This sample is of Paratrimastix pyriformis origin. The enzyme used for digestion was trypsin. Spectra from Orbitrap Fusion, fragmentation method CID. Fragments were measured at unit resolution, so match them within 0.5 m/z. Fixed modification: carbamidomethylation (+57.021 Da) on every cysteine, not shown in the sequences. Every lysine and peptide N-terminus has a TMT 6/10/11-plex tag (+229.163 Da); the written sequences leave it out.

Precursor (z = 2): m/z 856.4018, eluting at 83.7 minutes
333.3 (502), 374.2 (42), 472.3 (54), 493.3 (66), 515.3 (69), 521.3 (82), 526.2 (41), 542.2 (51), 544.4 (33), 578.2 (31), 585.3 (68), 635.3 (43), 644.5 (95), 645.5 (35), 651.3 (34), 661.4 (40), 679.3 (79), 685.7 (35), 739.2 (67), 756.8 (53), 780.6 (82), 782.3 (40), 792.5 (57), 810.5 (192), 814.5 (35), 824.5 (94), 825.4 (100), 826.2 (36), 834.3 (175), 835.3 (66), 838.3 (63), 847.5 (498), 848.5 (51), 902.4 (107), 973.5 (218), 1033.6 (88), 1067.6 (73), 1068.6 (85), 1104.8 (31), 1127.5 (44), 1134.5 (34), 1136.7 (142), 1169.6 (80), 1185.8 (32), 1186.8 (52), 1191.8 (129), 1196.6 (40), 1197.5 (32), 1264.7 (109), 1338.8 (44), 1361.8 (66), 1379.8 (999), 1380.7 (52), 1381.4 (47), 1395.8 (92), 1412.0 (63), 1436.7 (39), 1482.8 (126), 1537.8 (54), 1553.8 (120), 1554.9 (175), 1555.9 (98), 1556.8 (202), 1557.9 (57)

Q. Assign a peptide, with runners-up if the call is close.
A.
1) SGFGTMYYQDGTR, very high

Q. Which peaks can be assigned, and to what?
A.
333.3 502 y3
374.2 42 b2
472.3 54 ?
493.3 66 ?
515.3 69 ?
521.3 82 b3
526.2 41 ?
542.2 51 ?
544.4 33 ?
578.2 31 ?
585.3 68 ?
635.3 43 ?
644.5 95 ?
645.5 35 ?
651.3 34 ?
661.4 40 ?
679.3 79 ?
685.7 35 ?
739.2 67 ?
756.8 53 ?
780.6 82 ?
782.3 40 ?
792.5 57 b6-H2O
810.5 192 b6
814.5 35 ?
824.5 94 ?
825.4 100 ?
826.2 36 ?
834.3 175 ?
835.3 66 ?
838.3 63 ?
847.5 498 precursor-H2O²⁺
848.5 51 ?
902.4 107 y7
973.5 218 b7
1033.6 88 y8
1067.6 73 ?
1068.6 85 ?
1104.8 31 ?
1127.5 44 ?
1134.5 34 y9
1136.7 142 b8
1169.6 80 ?
1185.8 32 ?
1186.8 52 ?
1191.8 129 ?
1196.6 40 ?
1197.5 32 ?
1264.7 109 b9
1338.8 44 y11
1361.8 66 b10-H2O
1379.8 999 b10
1380.7 52 b10+i
1381.4 47 ?
1395.8 92 y12
1412.0 63 ?
1436.7 39 b11
1482.8 126 ?
1537.8 54 b12
1553.8 120 ?
1554.9 175 ?
1555.9 98 ?
1556.8 202 ?
1557.9 57 ?

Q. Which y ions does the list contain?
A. y3, y7, y8, y9, y11 and y12.